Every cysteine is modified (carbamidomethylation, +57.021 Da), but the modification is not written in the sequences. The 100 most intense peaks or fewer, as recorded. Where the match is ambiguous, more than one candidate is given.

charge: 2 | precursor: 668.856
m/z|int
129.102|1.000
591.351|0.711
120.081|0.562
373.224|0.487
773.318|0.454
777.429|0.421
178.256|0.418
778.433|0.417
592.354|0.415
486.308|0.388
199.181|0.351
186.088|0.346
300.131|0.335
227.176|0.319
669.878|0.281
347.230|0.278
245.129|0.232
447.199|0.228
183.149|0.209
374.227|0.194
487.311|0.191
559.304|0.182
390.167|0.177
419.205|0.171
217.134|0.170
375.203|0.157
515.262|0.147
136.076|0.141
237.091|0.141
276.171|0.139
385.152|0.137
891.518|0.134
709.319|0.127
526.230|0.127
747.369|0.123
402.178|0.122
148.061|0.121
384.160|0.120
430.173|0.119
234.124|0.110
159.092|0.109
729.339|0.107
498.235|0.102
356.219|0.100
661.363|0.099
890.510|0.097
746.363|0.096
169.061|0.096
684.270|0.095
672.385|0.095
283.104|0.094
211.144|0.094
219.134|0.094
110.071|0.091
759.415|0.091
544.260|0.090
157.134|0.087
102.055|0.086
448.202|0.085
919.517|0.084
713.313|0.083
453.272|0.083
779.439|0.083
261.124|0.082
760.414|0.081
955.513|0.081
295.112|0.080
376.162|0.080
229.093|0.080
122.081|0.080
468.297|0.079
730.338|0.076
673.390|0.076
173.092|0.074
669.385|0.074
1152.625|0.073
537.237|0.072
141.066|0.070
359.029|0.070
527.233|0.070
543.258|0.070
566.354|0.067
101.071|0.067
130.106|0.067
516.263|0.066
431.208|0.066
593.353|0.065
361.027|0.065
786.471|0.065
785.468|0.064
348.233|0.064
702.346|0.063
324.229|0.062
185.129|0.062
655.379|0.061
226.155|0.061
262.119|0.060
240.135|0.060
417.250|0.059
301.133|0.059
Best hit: ANNFLWPFKLS (confidence 0.99)
PTMs: none | Monoisotopic mass: 1335.6976 Da | Share of listed intensity explained: 46% | Cleavages seen: 7 of 10 | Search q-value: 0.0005 | Measured neutral mass: 1335.697 Da | Specificity: one end was not made by the enzyme
Assigned peaks:
591.351	y5
120.081	imm F
373.224	internal-PFK
777.429	y6
778.433	y6 isotope
592.354	y5 isotope
486.308	internal-PFKL
186.088	b2
300.131	b3
347.230	y3
447.199	b4
374.227	internal-PFK isotope
487.311	internal-PFKL isotope
559.304	internal-WPFK
419.205	a4
375.203	internal-NFL
430.173	b4-NH3
159.092	imm W
729.339	b6-NH3
890.510	y7
746.363	b6
169.061	b2-NH3
283.104	b3-NH3
219.134	y2
759.415	y6-H2O
448.202	b4 isotope
779.439	y6 2nd isotope
760.414	y6-H2O isotope
376.162	internal-NNF
730.338	b6-NH3 isotope
543.258	b5-NH3
431.208	internal-WPF
593.353	y5 2nd isotope
348.233	y3 isotope
301.133	b3 isotope

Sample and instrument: Sampled organism(s): Homo sapiens. HA/SBP-tagged ACAD10 affinity-purified from HepG2 lysate with anti-HA or streptavidin beads; S-Trap digestion with trypsin/LysC; nano-LC reversed-phase C18 gradient; Orbitrap Fusion Lumos DDA with HCD, Orbitrap MS1/MS2; Proteome Discoverer Sequest search. Recorded for this sample: material: cell lysate affinity pull-down; extract: anti-HA pull-down. For these measurements the instrument was Orbitrap Fusion Lumos and fragmentation was done by HCD.